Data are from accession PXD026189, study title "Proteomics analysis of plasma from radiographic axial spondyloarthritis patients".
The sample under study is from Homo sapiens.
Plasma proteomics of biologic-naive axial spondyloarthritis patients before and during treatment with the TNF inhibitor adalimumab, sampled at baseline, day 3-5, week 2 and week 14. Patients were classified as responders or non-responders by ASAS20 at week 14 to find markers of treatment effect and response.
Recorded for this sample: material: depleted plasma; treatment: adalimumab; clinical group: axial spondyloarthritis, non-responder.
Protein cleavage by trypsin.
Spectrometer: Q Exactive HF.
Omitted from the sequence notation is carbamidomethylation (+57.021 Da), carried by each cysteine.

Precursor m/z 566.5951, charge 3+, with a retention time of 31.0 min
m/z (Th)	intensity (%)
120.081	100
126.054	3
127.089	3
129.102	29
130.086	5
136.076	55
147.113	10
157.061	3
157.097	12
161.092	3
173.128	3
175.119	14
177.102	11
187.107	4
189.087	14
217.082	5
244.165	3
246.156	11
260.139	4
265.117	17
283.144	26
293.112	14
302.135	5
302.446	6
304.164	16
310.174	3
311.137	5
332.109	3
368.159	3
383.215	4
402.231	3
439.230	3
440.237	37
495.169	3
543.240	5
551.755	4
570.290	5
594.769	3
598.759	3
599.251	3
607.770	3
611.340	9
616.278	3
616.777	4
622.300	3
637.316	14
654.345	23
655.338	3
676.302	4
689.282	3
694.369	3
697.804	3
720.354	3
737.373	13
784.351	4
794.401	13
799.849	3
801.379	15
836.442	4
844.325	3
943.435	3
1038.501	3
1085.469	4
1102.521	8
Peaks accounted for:
120.081,immonium F
136.076,immonium Y
440.237,y4
129.102,a2
283.144,internal FY-CO
654.345,y6
265.117,internal YE-CO
304.164,b3
801.379,y7
293.112,internal YE
637.316,y6-NH3
175.119,y1
189.087,internal ES-CO
157.097,b2
246.156,y2
217.082,internal ES
311.137,internal FY
302.135,internal SDV
543.240,y10-NH3++
836.442,y8-CH4SO
383.215,y3
1085.469,y10-NH3
551.755,y10++
616.777,y11++ isotope
784.351,y7-NH3
616.278,y11++
607.770,y11-NH3++
799.849,y14++
368.159,internal GFY
697.804,y12++
332.109,internal ESD
495.169,internal YESD
1038.501,y10-CH4SO
Peptide: VGFYESDVM[+15.9949]GR[+0.9840]GHAR, highly likely
Mods: oxidation on M9 and citrullination on R11
Monoisotopic mass: 1696.7628 Da
Precursor mass error: +0.4 ppm
Intensity explained: 76%
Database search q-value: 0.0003
Protein: Alpha-2-macroglobulin (A2M, P01023)
Position in protein: 705-719
Organism: Homo sapiens
Precursor neutral mass: 1696.763 Da
Order not fixed by the main ion series: S6-V8, G10-R11